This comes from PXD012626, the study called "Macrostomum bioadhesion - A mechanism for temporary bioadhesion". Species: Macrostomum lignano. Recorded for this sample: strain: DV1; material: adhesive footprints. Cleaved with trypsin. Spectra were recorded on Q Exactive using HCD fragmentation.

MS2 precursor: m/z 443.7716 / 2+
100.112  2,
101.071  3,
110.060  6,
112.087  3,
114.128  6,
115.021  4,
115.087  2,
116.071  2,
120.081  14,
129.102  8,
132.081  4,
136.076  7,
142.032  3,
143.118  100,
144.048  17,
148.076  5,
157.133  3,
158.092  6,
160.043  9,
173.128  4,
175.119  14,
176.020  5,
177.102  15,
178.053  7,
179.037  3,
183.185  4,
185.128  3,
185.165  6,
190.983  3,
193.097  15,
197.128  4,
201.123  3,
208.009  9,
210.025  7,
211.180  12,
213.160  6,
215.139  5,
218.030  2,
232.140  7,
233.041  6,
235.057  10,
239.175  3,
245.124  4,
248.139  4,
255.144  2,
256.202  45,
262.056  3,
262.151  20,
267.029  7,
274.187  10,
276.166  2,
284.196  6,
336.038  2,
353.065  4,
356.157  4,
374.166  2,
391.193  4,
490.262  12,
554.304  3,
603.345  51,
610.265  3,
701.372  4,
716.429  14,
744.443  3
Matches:
  (cam)-LILVESR	0.90
Mods: carbamidomethylation on the N-terminus | Error: +0.3 ppm | Matched intensity: 52% | Bond coverage: 6 of 6 | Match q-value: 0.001 | From protein: Small ribosomal subunit protein uS15 (BOX15_Mlig026977g1, A0A267FJ56) | Observed mass: 885.529 Da | Residues whose order the peaks leave open: none
Annotation:
112.087: Imm-R-NH3
143.118: a1
158.092: y1-NH3
175.119: y1
185.165: internal LV-CO
213.160: internal LV
245.124: y2-NH3
256.202: a2
262.151: y2
284.196: b2
374.166: y3-NH3
391.193: y3
490.262: y4
603.345: y5
716.429: y6